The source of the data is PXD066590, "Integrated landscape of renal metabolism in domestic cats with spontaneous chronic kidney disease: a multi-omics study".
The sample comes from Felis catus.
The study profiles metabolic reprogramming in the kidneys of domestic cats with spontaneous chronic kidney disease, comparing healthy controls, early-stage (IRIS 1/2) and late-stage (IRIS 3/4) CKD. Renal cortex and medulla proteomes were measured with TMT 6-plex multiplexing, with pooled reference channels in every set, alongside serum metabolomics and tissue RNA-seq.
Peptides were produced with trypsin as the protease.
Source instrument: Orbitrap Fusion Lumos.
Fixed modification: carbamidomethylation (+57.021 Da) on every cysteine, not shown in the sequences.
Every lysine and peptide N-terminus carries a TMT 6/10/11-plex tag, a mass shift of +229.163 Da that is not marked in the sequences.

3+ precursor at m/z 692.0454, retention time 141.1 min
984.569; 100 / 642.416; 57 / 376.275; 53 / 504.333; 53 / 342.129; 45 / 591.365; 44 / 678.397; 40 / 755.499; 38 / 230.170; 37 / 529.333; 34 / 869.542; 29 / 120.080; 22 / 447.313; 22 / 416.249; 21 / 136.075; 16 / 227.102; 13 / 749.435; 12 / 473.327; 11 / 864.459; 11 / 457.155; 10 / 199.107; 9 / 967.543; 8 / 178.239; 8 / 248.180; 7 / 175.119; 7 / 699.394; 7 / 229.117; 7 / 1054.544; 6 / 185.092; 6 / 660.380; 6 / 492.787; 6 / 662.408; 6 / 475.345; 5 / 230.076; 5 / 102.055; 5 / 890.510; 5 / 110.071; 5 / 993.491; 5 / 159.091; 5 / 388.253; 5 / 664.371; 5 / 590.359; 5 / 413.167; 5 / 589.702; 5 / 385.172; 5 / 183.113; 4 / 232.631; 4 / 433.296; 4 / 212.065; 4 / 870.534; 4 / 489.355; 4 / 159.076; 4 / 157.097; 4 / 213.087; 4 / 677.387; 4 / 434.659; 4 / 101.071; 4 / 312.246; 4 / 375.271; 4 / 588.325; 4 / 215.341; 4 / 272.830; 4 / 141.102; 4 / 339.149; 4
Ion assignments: [(376.275, "y1"), (447.313, "y2"), (504.333, "y3"), (591.365, "y4"), (678.397, "y5"), (749.435, "y6"), (864.459, "y7"), (416.249, "b1"), (529.333, "b2"), (642.416, "b3"), (755.499, "b4"), (869.542, "b5"), (984.569, "b6"), (660.380, "y5-H2O"), (967.543, "b6-NH3"), (388.253, "a1"), (159.076, "int AS"), (185.092, "int DP-CO"), (199.107, "int PE-CO"), (213.087, "int DP"), (227.102, "int PE"), (230.076, "int ND"), (342.129, "int DPE"), (413.167, "int PEDA"), (457.155, "int DPED"), (102.055, "E immonium"), (159.091, "W immonium"), (230.170, "cleaved tag")]
Possible sequences:
1) WLLLNDPEDASSGAK [secure]
Error: -0.2 ppm
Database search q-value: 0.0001
Measured neutral mass: 2073.114 Da
Residues whose order the peaks leave open: P7-E8